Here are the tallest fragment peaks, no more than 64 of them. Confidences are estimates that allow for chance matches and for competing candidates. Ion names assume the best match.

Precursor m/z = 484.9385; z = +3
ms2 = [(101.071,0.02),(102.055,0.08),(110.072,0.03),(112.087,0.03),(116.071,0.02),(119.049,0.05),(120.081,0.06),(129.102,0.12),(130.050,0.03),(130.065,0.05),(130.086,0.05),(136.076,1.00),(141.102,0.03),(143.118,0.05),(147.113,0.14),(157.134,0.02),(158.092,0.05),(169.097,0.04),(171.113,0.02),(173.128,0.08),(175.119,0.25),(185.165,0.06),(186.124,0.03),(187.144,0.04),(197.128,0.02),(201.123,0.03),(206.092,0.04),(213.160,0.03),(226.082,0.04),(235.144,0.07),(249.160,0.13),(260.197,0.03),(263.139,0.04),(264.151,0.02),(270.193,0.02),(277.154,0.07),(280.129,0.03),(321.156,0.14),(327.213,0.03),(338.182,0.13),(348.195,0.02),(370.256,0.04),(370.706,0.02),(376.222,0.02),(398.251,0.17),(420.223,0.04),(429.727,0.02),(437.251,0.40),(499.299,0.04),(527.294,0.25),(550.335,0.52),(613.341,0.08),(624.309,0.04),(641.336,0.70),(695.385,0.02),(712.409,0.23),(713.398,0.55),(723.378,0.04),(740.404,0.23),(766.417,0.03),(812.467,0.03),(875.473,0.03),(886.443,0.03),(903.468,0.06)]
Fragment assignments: 175.119 -> y1 | 338.182 -> y2 | 437.251 -> y3 | 550.335 -> y4 | 713.398 -> y5 | 812.467 -> y6 | 270.193 -> b2 | 327.213 -> b3 | 398.251 -> b4 | 527.294 -> b5 | 264.151 -> b5^2 | 641.336 -> b6 | 740.404 -> b7 | 370.706 -> b7^2 | 903.468 -> b8 | 158.092 -> y1-NH3 | 321.156 -> y2-NH3 | 420.223 -> y3-NH3 | 624.309 -> b6-NH3 | 723.378 -> b7-NH3 | 886.443 -> b8-NH3 | 370.256 -> a4 | 499.299 -> a5 | 613.341 -> a6 | 712.409 -> a7 | 875.473 -> a8 | 143.118 -> int LG-CO | 171.113 -> int LG | 185.165 -> int IV-CO | 213.160 -> int IV | 235.144 -> int VY-CO | 249.160 -> int YI-CO | 263.139 -> int VY | 277.154 -> int YI | 376.222 -> int VYI | 102.055 -> immonium E | 112.087 -> immonium R-NH3 | 136.076 -> immonium Y
Putative IDs:
* RLGAENVYIVYR - 99%
Mods: none
Precursor error: +3.6 ppm
Explained intensity: 84%
Cleavages seen: 10 of 11
Neutral mass: 1451.794 Da
Order taken from the database: R1-L2

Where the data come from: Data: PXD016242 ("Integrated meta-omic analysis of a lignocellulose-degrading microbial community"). Recorded for this sample: organism: SEM1b microbial consortium (Ruminiclostridium thermocellum, Coprothermobacter proteolyticus, Methanothermobacter thermautotrophicus and others); material: cells from culture; medium: spruce cellulose medium; time: 23 h. The digestion used trypsin. MS instrument: Q Exactive | fragmentation: HCD.